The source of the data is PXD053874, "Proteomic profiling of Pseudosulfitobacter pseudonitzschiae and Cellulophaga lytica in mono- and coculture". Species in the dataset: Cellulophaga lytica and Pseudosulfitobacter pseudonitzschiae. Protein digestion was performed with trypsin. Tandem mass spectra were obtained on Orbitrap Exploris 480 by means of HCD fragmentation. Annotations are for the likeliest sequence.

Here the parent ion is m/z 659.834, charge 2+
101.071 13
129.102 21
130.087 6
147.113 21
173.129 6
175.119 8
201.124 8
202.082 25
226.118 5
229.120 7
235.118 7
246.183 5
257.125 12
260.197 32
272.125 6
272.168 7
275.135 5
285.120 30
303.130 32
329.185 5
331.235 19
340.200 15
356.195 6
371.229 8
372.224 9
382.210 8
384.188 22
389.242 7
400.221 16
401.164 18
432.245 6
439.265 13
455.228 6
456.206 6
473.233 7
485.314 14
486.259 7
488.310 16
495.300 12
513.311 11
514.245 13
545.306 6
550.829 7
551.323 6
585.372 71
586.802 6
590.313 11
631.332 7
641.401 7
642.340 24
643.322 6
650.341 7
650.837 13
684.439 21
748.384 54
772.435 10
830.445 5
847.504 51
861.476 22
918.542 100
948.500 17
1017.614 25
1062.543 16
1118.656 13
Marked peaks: 147.113 y1, 260.197 y2, 590.313 y5, 748.384 y7, 861.476 y8, 948.500 y9, 1062.543 y10, 257.125 b3, 129.102 y1-H2O, 130.087 y1-NH3, 371.229 y3-NH3, 486.259 y4-NH3, 586.802 y11-H2O²⁺, 101.071 a2
Candidates:
  AGQNSISASDQIK (prob. 0.99)
Modified residues: none; Elemental formula: C53H91N17O22; Calculated mass: 1317.6525 Da; Intensity explained: 24%; Cleavages seen: 7 of 12; Organism: Cellulophaga lytica